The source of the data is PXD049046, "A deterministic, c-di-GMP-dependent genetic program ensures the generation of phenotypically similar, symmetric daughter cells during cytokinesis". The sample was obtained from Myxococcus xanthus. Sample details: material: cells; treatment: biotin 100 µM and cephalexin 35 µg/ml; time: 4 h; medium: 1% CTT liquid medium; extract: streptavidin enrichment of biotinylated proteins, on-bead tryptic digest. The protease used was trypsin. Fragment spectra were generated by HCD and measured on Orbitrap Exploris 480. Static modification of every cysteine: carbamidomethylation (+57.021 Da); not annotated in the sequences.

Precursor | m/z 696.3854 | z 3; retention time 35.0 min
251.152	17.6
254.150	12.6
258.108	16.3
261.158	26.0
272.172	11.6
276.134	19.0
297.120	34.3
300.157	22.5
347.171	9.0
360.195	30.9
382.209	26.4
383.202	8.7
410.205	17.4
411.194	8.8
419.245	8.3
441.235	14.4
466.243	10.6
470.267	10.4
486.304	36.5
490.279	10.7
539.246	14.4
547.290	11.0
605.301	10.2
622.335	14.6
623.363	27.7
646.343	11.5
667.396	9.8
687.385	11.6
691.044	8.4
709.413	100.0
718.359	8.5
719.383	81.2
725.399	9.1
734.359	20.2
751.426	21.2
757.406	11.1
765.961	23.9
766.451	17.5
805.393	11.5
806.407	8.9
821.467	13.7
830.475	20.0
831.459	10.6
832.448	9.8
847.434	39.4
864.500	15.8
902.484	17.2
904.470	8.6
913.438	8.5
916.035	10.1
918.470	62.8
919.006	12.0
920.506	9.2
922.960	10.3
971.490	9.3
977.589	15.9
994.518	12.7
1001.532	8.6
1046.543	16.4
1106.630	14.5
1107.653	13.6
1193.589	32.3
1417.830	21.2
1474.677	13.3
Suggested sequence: EQGLELPTLELLQHPTIR, 0.99
Elemental formula: C93H155N25O29
Calculated mass: 2086.1423 Da
Precursor mass error: -3.8 ppm
Backbone bonds with an ion: 10 of 17
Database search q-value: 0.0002
From protein: Non-ribosomal peptide synthetase (BHS09_17780, A0AAE6KSY6)
Protein positions: 1071-1088
Neutral mass: 2086.134 Da
What each peak is:
m/z 258.11: b2
m/z 297.12: b3-H2O
m/z 300.16: int. GLE
m/z 410.21: b4-H2O
m/z 441.24: int. ELPT
m/z 486.30: y4
m/z 539.25: b5-H2O
m/z 623.36: y5
m/z 709.41: y12^2
m/z 751.43: y6
m/z 765.96: y13^2
m/z 821.47: y14-H2O^2
m/z 830.48: y14^2
m/z 864.50: y7
m/z 977.59: y8
m/z 1106.63: y9
m/z 1417.83: y12
Probably co-isolated: FLLTPGGHPPTLPFENNDLPGVYAGR, charge 4, m/z 695.61; its peaks: b2 261.16, y4 466.24, y6 622.34, y7 719.38, b9 920.51